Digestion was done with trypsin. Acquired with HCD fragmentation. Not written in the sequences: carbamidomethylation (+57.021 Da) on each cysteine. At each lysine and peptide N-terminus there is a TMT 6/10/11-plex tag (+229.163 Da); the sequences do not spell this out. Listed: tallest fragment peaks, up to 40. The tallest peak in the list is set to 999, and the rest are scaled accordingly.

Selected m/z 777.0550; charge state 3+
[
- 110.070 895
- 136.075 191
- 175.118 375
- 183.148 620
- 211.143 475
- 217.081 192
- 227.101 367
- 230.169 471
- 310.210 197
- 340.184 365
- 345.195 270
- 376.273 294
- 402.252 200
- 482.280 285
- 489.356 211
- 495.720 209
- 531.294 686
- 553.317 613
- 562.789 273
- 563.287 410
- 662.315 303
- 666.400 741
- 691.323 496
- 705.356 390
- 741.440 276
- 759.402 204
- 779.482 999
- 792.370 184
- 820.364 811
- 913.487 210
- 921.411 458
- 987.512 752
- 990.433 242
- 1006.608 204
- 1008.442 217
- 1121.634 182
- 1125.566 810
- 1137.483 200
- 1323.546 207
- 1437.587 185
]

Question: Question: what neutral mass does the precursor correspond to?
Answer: The m/z less the proton mass (1.00728), all multiplied by 3, is 2328.143 Da.

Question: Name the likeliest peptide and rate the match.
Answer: TAECETSEADNILLAGHLR, probability 0.99

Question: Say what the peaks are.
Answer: y7 at 779.482 | immonium H at 110.070 | b5 at 820.364 | y6 at 666.400 | b3 at 531.294 | y5 at 553.317 | b4 at 691.323 | whole tag at 230.169 | b6 at 921.411 | y1 at 175.118 | y4 at 482.280 | b7-H2O at 990.433 | b7 at 1008.442 | b10 at 1323.546 | y9 at 1006.608 | b2 at 402.252 | b8 at 1137.483 | internal SE at 217.081 | b11 at 1437.587 | a5 at 792.370 | y10 at 1121.634

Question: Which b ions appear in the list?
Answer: b2, b3, b4, b5, b6, b7, b8, b10 and b11.